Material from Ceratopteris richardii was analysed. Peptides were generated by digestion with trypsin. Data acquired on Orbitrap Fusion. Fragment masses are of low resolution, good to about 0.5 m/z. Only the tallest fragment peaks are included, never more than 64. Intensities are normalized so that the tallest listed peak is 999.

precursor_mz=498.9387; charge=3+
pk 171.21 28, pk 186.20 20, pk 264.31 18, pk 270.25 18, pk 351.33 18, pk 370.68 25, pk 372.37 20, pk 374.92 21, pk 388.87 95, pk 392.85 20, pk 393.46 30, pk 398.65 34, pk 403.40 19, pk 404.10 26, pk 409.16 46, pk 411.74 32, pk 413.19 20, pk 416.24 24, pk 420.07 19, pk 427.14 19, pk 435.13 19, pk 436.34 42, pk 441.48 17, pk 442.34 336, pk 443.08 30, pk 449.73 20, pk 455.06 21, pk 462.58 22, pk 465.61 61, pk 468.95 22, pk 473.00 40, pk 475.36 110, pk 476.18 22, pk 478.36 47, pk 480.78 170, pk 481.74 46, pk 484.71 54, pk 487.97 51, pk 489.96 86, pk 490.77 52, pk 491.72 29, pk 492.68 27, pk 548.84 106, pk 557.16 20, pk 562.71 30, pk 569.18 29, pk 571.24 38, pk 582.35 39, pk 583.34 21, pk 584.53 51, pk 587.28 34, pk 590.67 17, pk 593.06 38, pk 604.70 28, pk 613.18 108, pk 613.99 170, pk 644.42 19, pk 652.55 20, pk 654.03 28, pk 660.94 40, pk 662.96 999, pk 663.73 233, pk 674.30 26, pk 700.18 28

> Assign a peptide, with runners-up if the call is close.
1. AVVEEHREELKR | 0.99

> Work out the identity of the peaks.
y10 2+ = 662.96, y10 3+ = 442.34, y11 3+ or y7-H2O 2+ = 475.36, y9 2+ = 613.18, y8 2+ = 548.84, b2 = 171.21, y5 = 674.30

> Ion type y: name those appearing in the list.
y5, y8, y9 and y10.

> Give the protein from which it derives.
CBS domain-containing protein (KP509_04G044300, A0A8T2UWG9), residues 183 to 194.

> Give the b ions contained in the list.
b2.